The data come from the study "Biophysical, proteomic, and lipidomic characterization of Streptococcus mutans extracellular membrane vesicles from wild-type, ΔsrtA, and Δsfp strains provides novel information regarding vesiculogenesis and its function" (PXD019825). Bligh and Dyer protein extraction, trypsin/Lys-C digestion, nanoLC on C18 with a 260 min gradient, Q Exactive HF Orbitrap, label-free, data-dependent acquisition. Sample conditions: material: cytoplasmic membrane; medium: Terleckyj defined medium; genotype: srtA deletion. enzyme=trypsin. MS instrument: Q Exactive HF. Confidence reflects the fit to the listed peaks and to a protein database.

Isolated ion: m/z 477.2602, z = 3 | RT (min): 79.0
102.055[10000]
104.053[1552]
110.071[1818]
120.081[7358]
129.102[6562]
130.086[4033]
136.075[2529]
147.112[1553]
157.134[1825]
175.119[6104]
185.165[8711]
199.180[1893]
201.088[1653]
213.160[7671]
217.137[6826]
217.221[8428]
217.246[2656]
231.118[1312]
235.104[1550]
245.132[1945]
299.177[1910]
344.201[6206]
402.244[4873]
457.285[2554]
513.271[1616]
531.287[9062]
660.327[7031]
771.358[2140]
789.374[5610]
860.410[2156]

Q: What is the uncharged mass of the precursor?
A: From (m/z − 1.00728) × 3 we get 1428.759 Da.

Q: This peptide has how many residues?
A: Length: 12 residues.

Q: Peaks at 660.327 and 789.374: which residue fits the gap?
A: Observed 129.047, residue mass 129.043, matched to glutamate (E).

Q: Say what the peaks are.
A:
102.055,imm(E)
531.287,y4
185.165,a2
213.160,b2
660.327,y5
217.137,int. MI-CO
344.201,b3
175.119,y1
789.374,y6
402.244,y3
457.285,b4
860.410,y7
771.358,y6-H2O
245.132,int. MI
201.088,int. AE
513.271,y4-H2O
104.053,imm(M)
231.118,int. VM

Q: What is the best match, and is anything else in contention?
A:
* LVMILAEEENIR [99%]

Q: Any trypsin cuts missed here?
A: No site was missed.

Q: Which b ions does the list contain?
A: b2, b3 and b4.